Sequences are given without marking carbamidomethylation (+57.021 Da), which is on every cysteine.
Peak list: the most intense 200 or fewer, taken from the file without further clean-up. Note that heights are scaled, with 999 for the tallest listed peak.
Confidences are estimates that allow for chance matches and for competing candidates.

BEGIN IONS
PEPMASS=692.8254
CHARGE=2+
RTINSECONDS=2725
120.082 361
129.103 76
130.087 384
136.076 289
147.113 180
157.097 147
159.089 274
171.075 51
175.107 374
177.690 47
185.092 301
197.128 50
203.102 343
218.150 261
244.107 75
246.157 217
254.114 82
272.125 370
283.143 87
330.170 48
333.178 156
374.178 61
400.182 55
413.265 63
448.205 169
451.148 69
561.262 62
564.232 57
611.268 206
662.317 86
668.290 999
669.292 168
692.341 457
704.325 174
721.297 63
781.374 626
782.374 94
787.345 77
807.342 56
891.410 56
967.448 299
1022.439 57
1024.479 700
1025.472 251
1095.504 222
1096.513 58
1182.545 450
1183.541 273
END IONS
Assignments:
y1-H2O: 129.103
y1-NH3: 130.087
Y immonium: 136.076
y1: 147.113
a2: 175.107
b2-H2O: 185.092
b2: 203.102
y2: 218.150
internal GW: 244.107
b3-H2O: 272.125
y3: 333.178
b5-H2O: 400.182
y4: 448.205
internal GYDD: 451.148
y5: 611.268
y6: 668.290
y6+i: 669.292
y7: 781.374
y7+i: 782.374
y8: 967.448
y9: 1024.479
y10: 1095.504
y10+i: 1096.513
y11: 1182.545
y11+i: 1183.541
Peptide matches:
1. TTSAGWLGYDDAK: almost certain
PTMs: none
Share of listed intensity explained: 71%
Source protein: L-fuconate dehydratase (BruAb1_0240, Q57FD7)
Neutral mass: 1383.636 Da
Peptide ends: one end was not made by the enzyme
Stretches of unproven order: none

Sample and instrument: Species: Brucella abortus. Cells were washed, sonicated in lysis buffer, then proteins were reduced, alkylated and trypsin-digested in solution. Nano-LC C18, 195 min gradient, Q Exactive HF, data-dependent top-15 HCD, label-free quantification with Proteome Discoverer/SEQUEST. Sample details: strain: 104-M; material: cells. Digestion was done with trypsin.